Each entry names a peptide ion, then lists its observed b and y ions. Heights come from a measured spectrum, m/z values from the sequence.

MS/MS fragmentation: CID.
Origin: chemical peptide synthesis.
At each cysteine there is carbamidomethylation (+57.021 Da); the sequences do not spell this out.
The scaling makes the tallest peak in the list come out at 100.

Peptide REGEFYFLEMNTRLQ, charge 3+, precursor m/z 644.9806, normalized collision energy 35
BEGIN PEAKS
(260.160,10%) y2
(381.700,3%) y6^2
(416.262,8%) y3
(446.221,2%) y7^2
(465.211,6%) b7^2
(472.215,1%) b4
(502.763,3%) y8^2
(517.309,9%) y4
(521.753,15%) b8^2
(576.298,2%) y9^2
(586.275,32%) b9^2
(619.283,8%) b5
(631.352,19%) y5
(651.795,4%) b10^2
(708.816,12%) b11^2
(759.340,14%) b12^2
(762.393,9%) y6
(782.347,6%) b6
(795.885,1%) y12^2
(824.395,2%) y13^2
(837.391,84%) b13^2
(891.435,7%) y7
(893.933,100%) b14^2
(929.415,10%) b7
(1004.519,2%) y8
(1042.499,5%) b8
(1171.542,6%) b9
END PEAKS

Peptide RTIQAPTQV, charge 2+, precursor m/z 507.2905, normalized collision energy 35
BEGIN PEAKS
(246.145,7%) y2
(250.153,1%) b4^2
(334.198,4%) b6^2
(347.193,3%) y3
(371.240,9%) b3
(384.722,9%) b7^2
(444.245,71%) y4
(448.751,99%) b8^2
(499.299,35%) b4
(515.282,21%) y5
(570.336,100%) b5
(643.341,8%) y6
(667.389,2%) b6
(768.436,17%) b7
(896.495,10%) b8
END PEAKS

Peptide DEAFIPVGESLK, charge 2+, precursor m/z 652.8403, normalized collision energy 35
BEGIN PEAKS
(245.077,9%) b2
(260.197,3%) y2
(316.114,16%) b3
(347.229,3%) y3
(365.211,2%) y7^2
(421.753,1%) y8^2
(463.182,28%) b4
(476.271,2%) y4
(495.287,4%) y9^2
(530.805,7%) y10^2
(533.293,7%) y5
(576.266,52%) b5
(595.327,15%) y11^2
(632.361,20%) y6
(673.319,3%) b6
(729.414,100%) y7
(772.388,9%) b7
(829.409,4%) b8
(842.498,35%) y8
(958.452,3%) b9
(989.567,14%) y9
(1045.484,8%) b10
(1060.604,8%) y10
(1158.568,5%) b11
END PEAKS

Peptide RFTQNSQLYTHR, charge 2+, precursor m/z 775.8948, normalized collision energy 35
BEGIN PEAKS
(304.177,2%) b2
(312.178,7%) y2
(367.683,1%) b6^2
(405.224,10%) b3
(413.226,12%) y3
(452.735,1%) y7^2
(488.254,4%) b8^2
(533.283,6%) b4
(576.289,12%) y4
(620.309,5%) b10^2
(624.310,2%) y10^2
(647.326,15%) b5
(689.373,30%) y5
(697.844,17%) y11^2
(734.358,11%) b6
(817.432,9%) y6
(862.417,17%) b7
(904.464,12%) y7
(975.501,22%) b8
(1018.506,12%) y8
(1138.564,33%) b9
(1146.565,7%) y9
(1239.612,40%) b10
(1247.613,20%) y10
(1376.671,100%) b11
(1394.681,29%) y11
END PEAKS